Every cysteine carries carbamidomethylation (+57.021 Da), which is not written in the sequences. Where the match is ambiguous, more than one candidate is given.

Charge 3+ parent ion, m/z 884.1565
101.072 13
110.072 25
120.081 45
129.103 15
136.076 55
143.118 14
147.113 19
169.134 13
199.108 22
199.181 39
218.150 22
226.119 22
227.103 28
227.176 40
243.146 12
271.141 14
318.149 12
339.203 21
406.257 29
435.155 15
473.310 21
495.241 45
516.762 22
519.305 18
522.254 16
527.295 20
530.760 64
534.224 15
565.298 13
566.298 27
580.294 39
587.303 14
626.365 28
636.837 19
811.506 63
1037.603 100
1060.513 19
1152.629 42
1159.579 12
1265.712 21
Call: VK[GG]GQVSEM[Oxidation]AVLLIDPEPQIAALAK (99%)
Modifications: a diglycine remnant of ubiquitin on K2 and oxidation on M8 | Molecular formula: C117H200N30O37S | Calculated mass: 2649.4411 Da | Error: +2.5 ppm | Species: Homo sapiens | Neutral mass: 2649.448 Da | Order taken from the database: V1-Q4, S6-M8, P15-E16, P17-I19, A20-L22
Peak annotations: y1 147.113 | y2 218.150 | y5 473.310 | y8 811.506 | y8^2 406.257 | y10 1037.603 | y10^2 519.305 | y11 1152.629 | y12 1265.712 | b4 527.295 | b5 626.365 | b8^2 495.241 | b9 1060.513 | b9^2 530.760 | b10 1159.579 | b10^2 580.294 | b11^2 636.837 | y1-18 129.103 | int(PE-28) 199.108 | int(LL-28) 199.181 | int(PQ) 226.119 | int(PE) 227.103 | int(LL) 227.176 | int(M[Oxidation]AV) 318.149 | int(PQI) 339.203 | int(SEM[Oxidation]A) 435.155 | int(PEPQI) 565.298 | imm Q 101.072

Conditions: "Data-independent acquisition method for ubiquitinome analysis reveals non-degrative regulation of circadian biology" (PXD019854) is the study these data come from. Species of origin: Homo sapiens. Sample conditions: strain: U2OS; material: cells; treatment: MG132 (proteasome inhibitor); dose: 10 µM; time: 4 h; medium: DMEM with 10% fetal bovine serum; extract: diGly (K-ε-GG) antibody enrichment; fraction: pool P1. Proteolysis: trypsin. The spectra come from Q Exactive, and fragmentation was by HCD.